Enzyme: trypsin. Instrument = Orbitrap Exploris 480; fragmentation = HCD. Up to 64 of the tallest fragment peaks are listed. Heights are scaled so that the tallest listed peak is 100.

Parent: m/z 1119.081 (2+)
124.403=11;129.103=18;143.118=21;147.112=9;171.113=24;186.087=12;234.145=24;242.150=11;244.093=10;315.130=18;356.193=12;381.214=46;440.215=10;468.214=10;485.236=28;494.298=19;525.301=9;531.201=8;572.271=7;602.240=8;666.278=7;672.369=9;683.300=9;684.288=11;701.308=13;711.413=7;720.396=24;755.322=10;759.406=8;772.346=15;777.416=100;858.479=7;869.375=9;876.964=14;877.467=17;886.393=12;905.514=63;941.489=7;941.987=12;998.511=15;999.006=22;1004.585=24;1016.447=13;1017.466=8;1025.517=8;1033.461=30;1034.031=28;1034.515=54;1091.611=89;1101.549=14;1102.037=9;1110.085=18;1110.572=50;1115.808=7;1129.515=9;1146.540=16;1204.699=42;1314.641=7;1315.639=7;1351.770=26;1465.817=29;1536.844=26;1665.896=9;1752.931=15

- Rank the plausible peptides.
  AVANESEANFISVKGPEIFSK
ID confidence: very high, 99%

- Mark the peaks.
  y1-H2O = 129.103; a2 = 143.118; y1 = 147.112; b2 = 171.113; int AN = 186.087; y2 = 234.145; b3 = 242.150; int NE = 244.093; int ANE = 315.130; b4 = 356.193; y3 = 381.214; b5-NH3 = 468.214; b5 = 485.236; y4 = 494.298; b6 = 572.271; b7-H2O = 683.300; b7-NH3 = 684.288; b7 = 701.308; y6 = 720.396; b8-NH3 = 755.322; y7-H2O = 759.406; b8 = 772.346; y7 = 777.416; b9-NH3 = 869.375; y16 2+ = 876.964; y16 2+ iso1 = 877.467; b9 = 886.393; y8 = 905.514; y17 2+ = 941.489; y17 2+ iso1 = 941.987; y18 2+ = 998.511; y18 2+ iso1 = 999.006; y9 = 1004.585; b10-NH3 = 1016.447; y19-NH3 2+ = 1025.517; b10 = 1033.461; y19 2+ = 1034.031; y10 = 1091.611; prec-H2O 2+ = 1110.085; prec-NH3 2+ = 1110.572; b11-NH3 = 1129.515; b11 = 1146.540; y11 = 1204.699; b13-H2O = 1314.641; b13-NH3 = 1315.639; y12 = 1351.770; y13 = 1465.817; y14 = 1536.844; y15 = 1665.896; y16 = 1752.931

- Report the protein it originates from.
  CDC48 cell division cycle protein family member (MMP0176, Q6M0U2, Methanococcus maripaludis), residues 560 to 580.